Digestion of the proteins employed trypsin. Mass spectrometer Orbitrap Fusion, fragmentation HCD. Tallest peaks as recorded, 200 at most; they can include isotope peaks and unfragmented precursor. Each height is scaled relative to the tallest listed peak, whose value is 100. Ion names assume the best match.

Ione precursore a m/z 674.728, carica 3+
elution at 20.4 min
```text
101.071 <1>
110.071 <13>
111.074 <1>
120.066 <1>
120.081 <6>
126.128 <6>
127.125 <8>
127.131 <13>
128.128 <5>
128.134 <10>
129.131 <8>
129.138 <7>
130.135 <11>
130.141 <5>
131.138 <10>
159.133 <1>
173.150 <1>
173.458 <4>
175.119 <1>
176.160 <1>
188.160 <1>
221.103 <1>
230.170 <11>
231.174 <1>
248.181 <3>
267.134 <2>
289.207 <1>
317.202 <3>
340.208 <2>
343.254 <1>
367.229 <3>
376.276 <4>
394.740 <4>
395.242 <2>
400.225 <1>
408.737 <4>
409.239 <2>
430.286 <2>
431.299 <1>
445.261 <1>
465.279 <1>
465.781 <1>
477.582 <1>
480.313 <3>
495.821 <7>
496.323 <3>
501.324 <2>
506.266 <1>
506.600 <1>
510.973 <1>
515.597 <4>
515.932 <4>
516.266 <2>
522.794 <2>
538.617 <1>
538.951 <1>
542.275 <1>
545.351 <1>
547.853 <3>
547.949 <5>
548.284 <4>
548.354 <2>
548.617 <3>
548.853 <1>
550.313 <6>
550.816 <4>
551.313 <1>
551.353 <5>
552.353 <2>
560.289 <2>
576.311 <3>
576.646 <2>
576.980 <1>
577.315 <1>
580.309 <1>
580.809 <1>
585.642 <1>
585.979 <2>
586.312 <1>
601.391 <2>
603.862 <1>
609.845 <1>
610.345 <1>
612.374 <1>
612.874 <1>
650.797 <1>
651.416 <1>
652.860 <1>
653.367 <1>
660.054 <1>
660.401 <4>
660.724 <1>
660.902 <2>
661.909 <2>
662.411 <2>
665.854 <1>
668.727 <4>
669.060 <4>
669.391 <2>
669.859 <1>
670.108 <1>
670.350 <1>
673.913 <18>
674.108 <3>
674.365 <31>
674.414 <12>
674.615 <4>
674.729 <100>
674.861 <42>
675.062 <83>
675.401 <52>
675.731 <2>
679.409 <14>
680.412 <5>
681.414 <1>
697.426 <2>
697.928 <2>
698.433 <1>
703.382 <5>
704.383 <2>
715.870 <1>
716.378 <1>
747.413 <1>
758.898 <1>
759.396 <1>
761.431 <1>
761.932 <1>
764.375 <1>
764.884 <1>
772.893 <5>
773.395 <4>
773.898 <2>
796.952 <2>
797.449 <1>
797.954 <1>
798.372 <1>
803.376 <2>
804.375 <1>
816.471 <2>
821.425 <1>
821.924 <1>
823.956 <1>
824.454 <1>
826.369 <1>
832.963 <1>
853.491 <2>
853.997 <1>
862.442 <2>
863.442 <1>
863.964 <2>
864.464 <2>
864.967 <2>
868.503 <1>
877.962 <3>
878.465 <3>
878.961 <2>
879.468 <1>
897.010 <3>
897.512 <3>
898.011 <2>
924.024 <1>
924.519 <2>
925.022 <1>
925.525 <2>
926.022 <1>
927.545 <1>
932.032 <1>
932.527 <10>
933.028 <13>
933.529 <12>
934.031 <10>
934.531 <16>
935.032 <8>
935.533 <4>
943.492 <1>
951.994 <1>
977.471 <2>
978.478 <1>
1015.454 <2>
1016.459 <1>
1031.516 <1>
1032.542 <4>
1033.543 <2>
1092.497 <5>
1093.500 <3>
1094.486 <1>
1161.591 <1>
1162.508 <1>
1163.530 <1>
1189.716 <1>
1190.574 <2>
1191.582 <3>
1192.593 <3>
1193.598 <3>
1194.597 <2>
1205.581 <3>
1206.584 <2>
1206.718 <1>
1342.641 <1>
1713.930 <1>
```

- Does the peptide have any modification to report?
  Yes, report a TMT 6/10/11-plex tag on the N-terminus, a TMT 6/10/11-plex tag on K11 and a TMT 6/10/11-plex tag on K12.

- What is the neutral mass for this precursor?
  2021.162 Da, i.e. (m/z − 1.00728) × 3.

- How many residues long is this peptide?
  Peptide length = 12 residues.

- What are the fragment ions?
  376.276 [y1 +K[+229.1629]]; 431.299 [y3^2 +QK[+229.1629]]; 495.821 [y4^2 +E]; 1206.718 [y6 +TD]; 603.862 [y6^2]; 660.401 [y7^2 +I]; 761.431 [y9^2 +SD]; 796.952 [y10^2 +A]; 853.491 [y11^2 +L]; 317.202 [b1 +[+229.1629]-S]; 430.286 [b2 +L]; 501.324 [b3 +A]; 703.382 [b5 +SD]; 816.471 [b6 +I]; 1032.542 [b8 +TD]; 1161.591 [b9 +E]; 823.956 [b11^2 +QK[+229.1629]]; 289.207 [a1]; 668.727 [prec-H2O^3]; 674.729 [prec^3]; 101.071 [Imm-Q]; 230.170 [whole tag]; 126.128 [tag reporter]; 127.125 [tag reporter]; 127.131 [tag reporter]; 128.128 [tag reporter]; 128.134 [tag reporter]; 129.131 [tag reporter]; 129.138 [tag reporter]; 130.135 [tag reporter]; 130.141 [tag reporter]; 131.138 [tag reporter]; 231.174 [whole tag isotope]; 496.323 [y4^2 isotope]; 660.902 [y7^2 isotope]; 669.060 [prec-H2O^3 isotope]; 669.391 [prec-H2O^3 2nd isotope]; 675.062 [prec^3 isotope]; 675.401 [prec^3 2nd isotope]; 675.731 [prec^3 3rd isotope]; 704.383 [b5 isotope]; 761.932 [y9^2 isotope]; 797.449 [y10^2 isotope]; 797.954 [y10^2 2nd isotope]; 824.454 [b11^2 isotope]; 853.997 [y11^2 isotope]; 1033.543 [b8 isotope]

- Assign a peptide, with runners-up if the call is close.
  * [+229.1629]-SLASDITDEQK[+229.1629]K[+229.1629] (0.99)

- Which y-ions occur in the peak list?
  y1, y3, y4, y6, y7, y9, y10 and y11.

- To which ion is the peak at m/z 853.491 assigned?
  At m/z 853.491: y11^2, corresponding to the last 11 residues (LASDITDEQKK), charge 2+.